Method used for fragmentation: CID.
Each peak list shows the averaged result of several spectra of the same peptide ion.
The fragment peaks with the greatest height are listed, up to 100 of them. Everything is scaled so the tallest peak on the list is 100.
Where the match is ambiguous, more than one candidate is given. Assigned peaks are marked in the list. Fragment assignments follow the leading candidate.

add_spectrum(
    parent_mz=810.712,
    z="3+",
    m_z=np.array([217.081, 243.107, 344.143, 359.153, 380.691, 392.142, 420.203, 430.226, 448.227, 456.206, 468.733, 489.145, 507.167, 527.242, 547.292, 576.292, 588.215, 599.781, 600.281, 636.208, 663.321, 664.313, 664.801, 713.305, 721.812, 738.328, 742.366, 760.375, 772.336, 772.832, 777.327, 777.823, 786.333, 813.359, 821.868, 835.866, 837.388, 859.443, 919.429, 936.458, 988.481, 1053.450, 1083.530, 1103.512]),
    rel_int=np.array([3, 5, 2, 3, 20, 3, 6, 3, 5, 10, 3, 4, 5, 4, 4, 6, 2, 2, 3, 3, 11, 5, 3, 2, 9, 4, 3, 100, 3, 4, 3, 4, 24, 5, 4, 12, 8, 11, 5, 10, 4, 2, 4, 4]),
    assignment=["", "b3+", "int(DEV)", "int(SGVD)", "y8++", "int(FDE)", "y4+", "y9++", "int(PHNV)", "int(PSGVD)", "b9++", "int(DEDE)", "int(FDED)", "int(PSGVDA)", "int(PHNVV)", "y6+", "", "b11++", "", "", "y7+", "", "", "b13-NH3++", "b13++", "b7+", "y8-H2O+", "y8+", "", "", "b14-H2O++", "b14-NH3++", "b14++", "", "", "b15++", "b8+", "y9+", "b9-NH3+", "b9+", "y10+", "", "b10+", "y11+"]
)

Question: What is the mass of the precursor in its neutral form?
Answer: The expression (m/z − 1.00728) × 3 evaluates to 2429.114 Da.

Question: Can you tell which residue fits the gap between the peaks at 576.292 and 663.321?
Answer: They sit 87.029 apart, and that matches serine (S) (residue mass 87.032).

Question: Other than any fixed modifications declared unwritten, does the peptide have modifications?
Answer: No.

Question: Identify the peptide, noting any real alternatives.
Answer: NAGFPHNVVFDEDEVPSGVDASK, 99%